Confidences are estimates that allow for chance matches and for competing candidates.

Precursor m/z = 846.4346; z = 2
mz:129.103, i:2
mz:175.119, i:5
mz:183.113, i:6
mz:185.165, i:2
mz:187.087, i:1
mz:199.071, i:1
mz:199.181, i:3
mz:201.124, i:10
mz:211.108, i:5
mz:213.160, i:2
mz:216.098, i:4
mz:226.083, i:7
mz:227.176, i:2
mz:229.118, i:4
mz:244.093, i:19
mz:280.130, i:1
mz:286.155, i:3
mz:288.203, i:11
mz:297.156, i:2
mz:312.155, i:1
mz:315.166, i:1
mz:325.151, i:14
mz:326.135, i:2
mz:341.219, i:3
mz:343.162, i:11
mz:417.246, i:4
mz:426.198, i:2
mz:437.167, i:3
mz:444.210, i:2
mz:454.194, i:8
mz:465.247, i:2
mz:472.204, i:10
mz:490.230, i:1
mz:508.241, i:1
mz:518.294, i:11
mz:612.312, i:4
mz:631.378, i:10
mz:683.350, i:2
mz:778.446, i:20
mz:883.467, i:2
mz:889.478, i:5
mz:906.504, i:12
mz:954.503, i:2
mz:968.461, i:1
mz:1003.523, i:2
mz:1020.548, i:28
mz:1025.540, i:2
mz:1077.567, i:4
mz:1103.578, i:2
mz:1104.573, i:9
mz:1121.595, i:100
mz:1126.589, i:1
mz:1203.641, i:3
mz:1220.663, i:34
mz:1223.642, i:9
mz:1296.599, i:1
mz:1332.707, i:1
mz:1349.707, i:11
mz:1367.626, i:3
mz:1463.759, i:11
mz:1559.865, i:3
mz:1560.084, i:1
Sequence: EVNEVTNQFLTELR
Confidence in the match: high
Mods: none
Molecular formula: C73H118N20O26
Calculated monoisotopic mass: 1690.8526 Da
Error: +1.2 ppm
Intensity explained: 83%
Bond coverage: 12 of 13
Protein: Flagellar motor switch protein FliG (FUT82_13045, A0A0B7GRG0)
Protein positions: 318-331
Precursor neutral mass: 1690.855 Da
Order taken from the database: E1-V2
Matched peaks: 175.119 is y1; 201.124 is a2; 211.108 is b2-H2O; 216.098 is int. TN; 226.083 is int. NE-H2O; 229.118 is b2; 244.093 is int. NE; 288.203 is y2; 315.166 is a3; 325.151 is b3-H2O; 326.135 is b3-NH3; 343.162 is b3; 417.246 is y3; 444.210 is a4; 454.194 is b4-H2O; 472.204 is b4; 518.294 is y4; 631.378 is y5; 778.446 is y6; 889.478 is y7-NH3; 906.504 is y7; 1003.523 is y8-NH3; 1020.548 is y8; 1103.578 is y9-H2O; 1104.573 is y9-NH3; 1121.595 is y9; 1203.641 is y10-NH3; 1220.663 is y10; 1349.707 is y11; 1463.759 is y12
Likely also present: IINEPTAASLAFGFNK [z=2] - 227.176 is b2; 341.219 is b3; 465.247 is y4; 612.312 is y5; 683.350 is y6; 883.467 is y8; 954.503 is y9; 1025.540 is y10; 1126.589 is y11; 1223.642 is y12

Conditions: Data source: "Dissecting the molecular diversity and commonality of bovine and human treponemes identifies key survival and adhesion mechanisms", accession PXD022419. Experimental condition: organism: Treponema phagedenis; material: cell pellet. Protein digestion was performed with trypsin. Data acquired on Q Exactive.